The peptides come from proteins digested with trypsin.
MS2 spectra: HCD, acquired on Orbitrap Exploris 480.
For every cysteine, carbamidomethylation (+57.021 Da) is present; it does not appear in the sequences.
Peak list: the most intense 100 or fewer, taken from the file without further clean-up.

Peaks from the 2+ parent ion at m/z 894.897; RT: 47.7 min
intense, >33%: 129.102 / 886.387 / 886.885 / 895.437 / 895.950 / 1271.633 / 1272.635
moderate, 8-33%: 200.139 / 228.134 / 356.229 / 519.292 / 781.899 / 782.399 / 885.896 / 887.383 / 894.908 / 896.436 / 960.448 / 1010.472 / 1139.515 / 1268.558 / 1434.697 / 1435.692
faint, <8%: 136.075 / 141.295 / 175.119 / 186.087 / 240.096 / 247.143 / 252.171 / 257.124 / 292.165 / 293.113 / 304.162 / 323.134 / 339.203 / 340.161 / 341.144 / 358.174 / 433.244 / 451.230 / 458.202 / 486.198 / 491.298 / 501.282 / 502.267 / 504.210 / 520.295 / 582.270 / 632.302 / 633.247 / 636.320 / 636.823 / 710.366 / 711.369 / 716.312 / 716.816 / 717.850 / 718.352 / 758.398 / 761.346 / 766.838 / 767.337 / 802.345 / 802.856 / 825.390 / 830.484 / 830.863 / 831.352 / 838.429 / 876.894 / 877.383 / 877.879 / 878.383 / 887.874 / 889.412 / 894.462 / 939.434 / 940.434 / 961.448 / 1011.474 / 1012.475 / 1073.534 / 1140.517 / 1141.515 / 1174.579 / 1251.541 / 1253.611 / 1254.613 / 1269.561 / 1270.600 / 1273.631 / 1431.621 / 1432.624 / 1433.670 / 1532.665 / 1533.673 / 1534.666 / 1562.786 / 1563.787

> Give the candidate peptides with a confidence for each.
QGATYEEANDKMFER (very strong, 99%)

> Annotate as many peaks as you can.
136.08  imm. Y
175.12  y1
186.09  b2
240.10  b3-NH3
257.12  b3
304.16  y2
340.16  b4-H2O
341.14  b4-NH3
358.17  b4
451.23  y3
504.21  b5-NH3
582.27  y4
633.25  b6-NH3
710.37  y5
711.37  y5 isotope
716.31  y11 2+
716.82  y11 2+ isotope
766.84  y12 2+
767.34  y12 2+ isotope
825.39  y6
830.86  y14 2+
885.90  prec-H2O 2+
886.39  prec-NH3 2+
886.89  prec-NH3 2+ isotope
887.38  prec-NH3 2+ 2nd isotope
939.43  y7
940.43  y7 isotope
1010.47  y8
1011.47  y8 isotope
1012.48  y8 2nd isotope
1139.52  y9
1140.52  y9 isotope
1141.52  y9 2nd isotope
1268.56  y10
1269.56  y10 isotope
1431.62  y11
1432.62  y11 isotope
1532.67  y12
1533.67  y12 isotope
1534.67  y12 2nd isotope
Probable second peptide in the scan: NIKYPTIAQENGTQGR, charge 2, m/z 895.46; its peaks: b2 228.13, b3 356.23, b4 519.29, y8 889.41, y9 960.45, y10 1073.53, y11 1174.58, y12 1271.63, y13 1434.70, y14 1562.79